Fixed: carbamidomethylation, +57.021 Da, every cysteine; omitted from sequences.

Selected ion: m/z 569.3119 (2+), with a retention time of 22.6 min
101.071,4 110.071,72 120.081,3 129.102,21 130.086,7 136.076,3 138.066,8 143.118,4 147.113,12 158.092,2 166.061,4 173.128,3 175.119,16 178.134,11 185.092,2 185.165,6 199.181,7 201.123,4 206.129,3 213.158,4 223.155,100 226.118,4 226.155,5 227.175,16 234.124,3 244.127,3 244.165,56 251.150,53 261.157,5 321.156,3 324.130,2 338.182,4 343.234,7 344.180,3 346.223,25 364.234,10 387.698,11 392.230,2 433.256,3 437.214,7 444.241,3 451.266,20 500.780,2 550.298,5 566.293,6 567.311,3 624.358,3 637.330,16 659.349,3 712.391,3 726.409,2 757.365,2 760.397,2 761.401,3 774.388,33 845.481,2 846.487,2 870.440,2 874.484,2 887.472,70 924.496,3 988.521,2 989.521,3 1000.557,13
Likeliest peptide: HIIHADIYR (confidence 99%)
Modifications: none
Theoretical neutral mass: 1136.6091 Da
Mass error: +0.1 ppm
Share of listed intensity explained: 70%
Bond coverage: 8 of 8
From protein: Methionine--tRNA ligase, cytoplasmic (MARS1, P56192)
Location: 337-345
Peak identities:
101.071,4[unknown] 110.071,72[H immonium] 120.081,3[unknown] 129.102,21[unknown] 130.086,7[unknown] 136.076,3[Y immonium] 138.066,8[unknown] 143.118,4[unknown] 147.113,12[unknown] 158.092,2[y1-NH3] 166.061,4[unknown] 173.128,3[unknown] 175.119,16[y1] 178.134,11[unknown] 185.092,2[unknown] 185.165,6[unknown] 199.181,7[int II-CO] 201.123,4[unknown] 206.129,3[unknown] 213.158,4[unknown] 223.155,100[a2] 226.118,4[unknown] 226.155,5[unknown] 227.175,16[int II] 234.124,3[unknown] 244.127,3[unknown] 244.165,56[unknown] 251.150,53[b2] 261.157,5[unknown] 321.156,3[y2-NH3] 324.130,2[int HAD] 338.182,4[y2] 343.234,7[unknown] 344.180,3[b6++] 346.223,25[b3-H2O] 364.234,10[b3] 387.698,11[y6++] 392.230,2[unknown] 433.256,3[y3-H2O] 437.214,7[int IHAD] 444.241,3[y7++] 451.266,20[y3] 500.780,2[y8++] 550.298,5[unknown] 566.293,6[y4] 567.311,3[unknown] 624.358,3[unknown] 637.330,16[y5] 659.349,3[unknown] 712.391,3[unknown] 726.409,2[unknown] 757.365,2[y6-NH3] 760.397,2[unknown] 761.401,3[unknown] 774.388,33[y6] 845.481,2[unknown] 846.487,2[unknown] 870.440,2[y7-NH3] 874.484,2[unknown] 887.472,70[y7] 924.496,3[unknown] 988.521,2[unknown] 989.521,3[unknown] 1000.557,13[y8]

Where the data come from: The analysed material came from Homo sapiens. The sample: run type: fraction series; strain: MHCC97H; material: cells; health: hepatocellular carcinoma; method: Q Exactive, data-dependent LC-MS/MS. Acquired with HCD fragmentation.